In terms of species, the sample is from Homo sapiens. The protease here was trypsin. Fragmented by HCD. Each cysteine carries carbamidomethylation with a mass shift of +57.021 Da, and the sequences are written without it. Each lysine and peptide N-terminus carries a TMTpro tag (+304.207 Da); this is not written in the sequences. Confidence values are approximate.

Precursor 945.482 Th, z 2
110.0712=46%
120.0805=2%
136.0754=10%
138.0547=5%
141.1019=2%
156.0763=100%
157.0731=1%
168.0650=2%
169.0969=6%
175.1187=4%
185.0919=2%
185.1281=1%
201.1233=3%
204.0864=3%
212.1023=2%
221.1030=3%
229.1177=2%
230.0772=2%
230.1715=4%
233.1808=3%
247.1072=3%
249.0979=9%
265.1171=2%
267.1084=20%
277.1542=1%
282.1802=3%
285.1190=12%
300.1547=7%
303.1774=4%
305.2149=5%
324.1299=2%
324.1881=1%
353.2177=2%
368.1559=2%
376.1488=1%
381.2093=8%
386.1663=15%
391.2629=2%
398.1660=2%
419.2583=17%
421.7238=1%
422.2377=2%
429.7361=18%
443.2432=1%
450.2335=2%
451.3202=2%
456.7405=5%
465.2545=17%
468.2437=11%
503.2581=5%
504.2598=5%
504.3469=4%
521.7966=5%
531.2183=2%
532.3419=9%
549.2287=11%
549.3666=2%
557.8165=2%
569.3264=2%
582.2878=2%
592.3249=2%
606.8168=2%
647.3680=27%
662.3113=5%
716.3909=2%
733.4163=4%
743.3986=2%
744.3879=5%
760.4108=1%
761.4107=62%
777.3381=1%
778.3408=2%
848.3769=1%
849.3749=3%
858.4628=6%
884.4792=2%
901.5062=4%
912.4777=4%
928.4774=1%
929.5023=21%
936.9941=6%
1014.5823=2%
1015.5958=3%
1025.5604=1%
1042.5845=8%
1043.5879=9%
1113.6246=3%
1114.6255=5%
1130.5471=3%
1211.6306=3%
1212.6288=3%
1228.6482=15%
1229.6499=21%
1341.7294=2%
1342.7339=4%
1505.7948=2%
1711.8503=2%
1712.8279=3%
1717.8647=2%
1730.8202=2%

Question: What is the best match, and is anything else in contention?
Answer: NIDNPALADIYTEH
Confidence: 0.99

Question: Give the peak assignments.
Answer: 110.0712: imm H, 136.0754: imm Y, 141.1019: int PA-CO, 156.0763: y1, 169.0969: int PA, 185.1281: int AL, 201.1233: int ID-CO, 212.1023: int NP, 229.1177: int ID, 230.0772: int DN, 247.1072: int YT-H2O, 265.1171: int YT, 267.1084: y2-H2O, 277.1542: int IY, 282.1802: int PAL, 285.1190: y2, 300.1547: int LAD, 305.2149: intact tag, 353.2177: int PALA, 368.1559: y3-H2O, 386.1663: y3, 391.2629: a1, 398.1660: int DNPA, 419.2583: b1, 468.2437: int PALAD, 504.3469: a2, 531.2183: y4-H2O, 532.3419: b2, 549.2287: y4, 647.3680: b3, 662.3113: y5, 733.4163: a4, 743.3986: b4-H2O, 744.3879: b4-NH3, 761.4107: b4, 777.3381: y6, 848.3769: y7, 858.4628: b5, 901.5062: a6, 912.4777: b6-NH3, 929.5023: b6, 1014.5823: a7, 1025.5604: b7-NH3, 1042.5845: b7, 1043.5879: b7 isotope, 1113.6246: b8, 1211.6306: b9-NH3, 1212.6288: b9-NH3 isotope, 1228.6482: b9, 1229.6499: b9 isotope, 1341.7294: b10, 1717.8647: b13-NH3

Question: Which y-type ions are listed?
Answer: y1, y2, y3, y4, y5, y6 and y7.

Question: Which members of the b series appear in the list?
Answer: b1, b2, b3, b4, b5, b6, b7, b8, b9 and b10.

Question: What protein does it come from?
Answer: WD repeat-containing protein 1 (WDR1, O75083), residues 44 to 57.